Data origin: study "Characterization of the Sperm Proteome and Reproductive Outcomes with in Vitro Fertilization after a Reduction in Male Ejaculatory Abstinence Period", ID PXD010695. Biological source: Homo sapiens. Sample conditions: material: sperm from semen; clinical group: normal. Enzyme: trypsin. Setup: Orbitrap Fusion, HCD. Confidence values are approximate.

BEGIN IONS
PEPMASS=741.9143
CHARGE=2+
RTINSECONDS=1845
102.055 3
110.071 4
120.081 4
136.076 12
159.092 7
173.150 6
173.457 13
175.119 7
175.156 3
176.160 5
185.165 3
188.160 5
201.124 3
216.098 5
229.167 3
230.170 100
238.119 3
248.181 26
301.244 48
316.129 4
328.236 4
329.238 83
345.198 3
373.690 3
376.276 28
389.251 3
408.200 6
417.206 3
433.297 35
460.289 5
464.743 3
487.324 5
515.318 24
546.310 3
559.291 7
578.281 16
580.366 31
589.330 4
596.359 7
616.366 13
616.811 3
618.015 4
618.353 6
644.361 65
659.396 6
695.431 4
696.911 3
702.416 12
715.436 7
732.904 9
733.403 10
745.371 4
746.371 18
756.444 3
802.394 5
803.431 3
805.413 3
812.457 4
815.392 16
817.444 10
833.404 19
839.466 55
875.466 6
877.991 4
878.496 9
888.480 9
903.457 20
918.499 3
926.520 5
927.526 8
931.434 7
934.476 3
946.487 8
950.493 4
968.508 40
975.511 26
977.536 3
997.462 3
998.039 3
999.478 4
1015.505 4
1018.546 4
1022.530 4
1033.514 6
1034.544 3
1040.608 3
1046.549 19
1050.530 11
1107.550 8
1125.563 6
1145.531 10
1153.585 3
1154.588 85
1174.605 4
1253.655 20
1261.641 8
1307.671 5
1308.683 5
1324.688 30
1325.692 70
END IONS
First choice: (tmt)-VWEVC(cam)FGK(tmt) (confident, 99%)
Chemical formula: C64[13C]8H109N13[15N]2O16S
Monoisotopic mass: 1481.8107 Da
Mass error: +2.3 ppm
Explained intensity: 54%
Bond coverage: 6 of 7
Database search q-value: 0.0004
From protein: Transducin beta-like protein 2 (TBL2, Q9Y4P3)
Location: 255-262
Species: Homo sapiens
Observed mass: 1481.814 Da
Interpreted peaks: imm E (102.06), imm F (120.08), imm W (159.09), tag ion (230.17), a1 (301.24), internal-WE (316.13), b1 (329.24), y1 (376.28), y2 (433.30), a2 (487.32), b2 (515.32), y3 (580.37), a3 (616.37), b3 (644.36), parent-H2O^2 (732.90), parent-NH3^2 (733.40), y5 (839.47), a5 (875.47), b5 (903.46), y6-H2O (950.49), y6 (968.51), a6 (1022.53), b6 (1050.53), b7 (1107.55), y7 (1154.59)